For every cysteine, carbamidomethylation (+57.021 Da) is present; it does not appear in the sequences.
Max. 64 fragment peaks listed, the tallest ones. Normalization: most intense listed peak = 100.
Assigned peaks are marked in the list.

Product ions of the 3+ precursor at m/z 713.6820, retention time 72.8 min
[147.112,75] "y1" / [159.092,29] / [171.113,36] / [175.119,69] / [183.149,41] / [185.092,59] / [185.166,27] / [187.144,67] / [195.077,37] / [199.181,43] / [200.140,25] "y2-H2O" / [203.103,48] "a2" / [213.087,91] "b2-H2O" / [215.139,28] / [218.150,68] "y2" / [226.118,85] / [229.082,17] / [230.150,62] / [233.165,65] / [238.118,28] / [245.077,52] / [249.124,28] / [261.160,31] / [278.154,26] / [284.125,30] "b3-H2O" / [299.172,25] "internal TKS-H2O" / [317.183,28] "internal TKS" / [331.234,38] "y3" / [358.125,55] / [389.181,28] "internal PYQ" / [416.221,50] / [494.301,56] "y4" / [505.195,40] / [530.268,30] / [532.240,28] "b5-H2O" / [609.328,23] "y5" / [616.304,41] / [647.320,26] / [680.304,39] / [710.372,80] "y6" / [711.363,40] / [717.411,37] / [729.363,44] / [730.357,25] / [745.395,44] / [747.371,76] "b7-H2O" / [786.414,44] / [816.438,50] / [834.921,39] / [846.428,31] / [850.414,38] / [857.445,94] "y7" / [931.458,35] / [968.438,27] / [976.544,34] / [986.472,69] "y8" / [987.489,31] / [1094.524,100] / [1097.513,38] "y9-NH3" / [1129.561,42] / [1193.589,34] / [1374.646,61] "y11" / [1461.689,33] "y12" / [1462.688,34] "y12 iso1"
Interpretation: ETAFTKSPYQEFTDYLAK
P(correct): 0.99
Chemical formula: C99H143N21O32
Precursor error: +1.6 ppm
Backbone bonds with an ion: 10 of 17

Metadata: The analysed material came from Dreissena polymorpha. The digest was prepared with trypsin. MS/MS acquired on Q Exactive.